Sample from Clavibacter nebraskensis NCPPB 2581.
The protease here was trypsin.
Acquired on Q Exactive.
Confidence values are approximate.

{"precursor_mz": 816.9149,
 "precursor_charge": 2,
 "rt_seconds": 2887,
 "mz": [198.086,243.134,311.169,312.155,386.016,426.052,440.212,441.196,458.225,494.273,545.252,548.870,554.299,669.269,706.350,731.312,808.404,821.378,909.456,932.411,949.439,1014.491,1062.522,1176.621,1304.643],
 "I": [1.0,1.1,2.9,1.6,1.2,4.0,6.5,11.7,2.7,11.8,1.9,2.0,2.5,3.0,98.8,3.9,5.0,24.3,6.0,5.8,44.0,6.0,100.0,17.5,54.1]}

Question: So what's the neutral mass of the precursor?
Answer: First m/z − 1.00728, then × 2: 1631.815 Da.

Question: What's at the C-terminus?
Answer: R (arginine).

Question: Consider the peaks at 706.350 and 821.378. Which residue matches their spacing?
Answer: Measured gap 115.028 versus residue mass 115.027: a match to aspartate (D).

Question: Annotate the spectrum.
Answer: y4 (494.273) | y6 +PD (706.350) | y7 +D (821.378) | y8 +Q (949.439) | y9 +L (1062.522) | y11 +EI (1304.643) | b4 (458.225) | y8-NH3 (932.411) | b2-H2O (198.086) | b3-H2O (311.169) | b3-NH3 (312.155) | b4-H2O (440.212) | b4-NH3 (441.196) | b8-H2O (909.456) | precursor-NH3++ (808.404) | IE internal (243.134)

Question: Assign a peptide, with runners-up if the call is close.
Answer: QSIEILQDPDATFR [99%]

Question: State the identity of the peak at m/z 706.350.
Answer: The m/z 706.350 peak is y6, meaning the last 6 residues (PDATFR), charge 1+.

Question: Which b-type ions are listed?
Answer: b4.

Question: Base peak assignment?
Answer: The signal at m/z 1062.522 corresponds to y9, namely the last 9 residues (LQDPDATFR), charge 1+.

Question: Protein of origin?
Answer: Sugar ABC transporter, substrate-binding protein (CMN_00826, A0AAI9EJN3), residues 398 to 411.